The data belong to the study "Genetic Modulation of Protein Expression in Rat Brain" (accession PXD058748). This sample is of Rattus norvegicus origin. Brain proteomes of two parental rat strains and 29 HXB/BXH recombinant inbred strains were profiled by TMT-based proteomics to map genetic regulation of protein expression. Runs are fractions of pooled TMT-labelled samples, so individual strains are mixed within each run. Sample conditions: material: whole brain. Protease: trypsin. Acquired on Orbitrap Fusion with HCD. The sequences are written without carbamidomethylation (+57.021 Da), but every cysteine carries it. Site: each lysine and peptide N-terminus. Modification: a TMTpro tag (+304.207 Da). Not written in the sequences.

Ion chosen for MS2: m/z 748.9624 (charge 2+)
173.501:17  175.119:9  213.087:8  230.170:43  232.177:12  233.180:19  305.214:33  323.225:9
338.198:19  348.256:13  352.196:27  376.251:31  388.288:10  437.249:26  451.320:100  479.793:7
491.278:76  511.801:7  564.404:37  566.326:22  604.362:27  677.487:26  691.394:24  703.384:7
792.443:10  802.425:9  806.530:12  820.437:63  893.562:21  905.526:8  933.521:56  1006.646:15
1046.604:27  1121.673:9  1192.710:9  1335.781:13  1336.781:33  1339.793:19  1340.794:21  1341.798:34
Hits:
1. ADLSELLK (confidence 0.90)
2. ADISEILK (confidence 0.10)
Modified residues: only the fixed ones | Elemental formula: C55[13C]14H119N11[15N]4O20 | Monoisotopic mass: 1495.9107 Da | Error: -0.3 ppm | Intensity explained: 62% | Bond coverage: 7 of 7
Explained peaks (first sequence):
451.320	y1
564.404	y2
677.487	y3
806.530	y4
893.562	y5
1006.646	y6
1121.673	y7
376.251	b1
491.278	b2
604.362	b3
691.394	b4
820.437	b5
933.521	b6
1046.604	b7
802.425	b5-H2O
348.256	a1
792.443	a5
905.526	a6
305.214	whole tag